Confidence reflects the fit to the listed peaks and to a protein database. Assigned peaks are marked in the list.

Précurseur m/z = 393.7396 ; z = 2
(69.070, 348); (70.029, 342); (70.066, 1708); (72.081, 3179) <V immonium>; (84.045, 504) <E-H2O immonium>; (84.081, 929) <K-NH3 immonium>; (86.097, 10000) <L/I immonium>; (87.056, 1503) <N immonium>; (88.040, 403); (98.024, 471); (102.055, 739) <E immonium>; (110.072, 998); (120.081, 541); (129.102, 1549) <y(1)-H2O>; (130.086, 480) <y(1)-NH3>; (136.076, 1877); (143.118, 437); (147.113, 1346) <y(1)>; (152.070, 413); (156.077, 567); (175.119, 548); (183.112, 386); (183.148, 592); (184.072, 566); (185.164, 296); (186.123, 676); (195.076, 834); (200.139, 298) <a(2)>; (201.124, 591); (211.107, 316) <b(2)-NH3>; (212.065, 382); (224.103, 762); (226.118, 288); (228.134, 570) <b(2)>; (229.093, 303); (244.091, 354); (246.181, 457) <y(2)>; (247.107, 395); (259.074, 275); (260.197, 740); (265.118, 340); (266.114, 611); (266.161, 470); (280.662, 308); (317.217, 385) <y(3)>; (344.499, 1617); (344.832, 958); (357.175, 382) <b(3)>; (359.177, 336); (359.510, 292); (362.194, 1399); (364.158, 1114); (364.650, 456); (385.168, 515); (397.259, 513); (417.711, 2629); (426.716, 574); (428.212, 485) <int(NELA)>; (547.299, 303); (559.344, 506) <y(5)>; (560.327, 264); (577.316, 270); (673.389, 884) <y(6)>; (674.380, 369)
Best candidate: INELAVK
Assignment confidence: 99%
Modified residues: none | Formula: C35H63N9O11 | Theoretical neutral mass: 785.4647 Da | Error: -0.1 ppm | Residues whose order the peaks leave open: none

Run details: Species: Psylliodes chrysocephalus. Recorded for this sample: material: whole body, adult females (pool of 4). The proteins underwent trypsin digestion. Note that the data were acquired on Q Exactive with HCD fragmentation.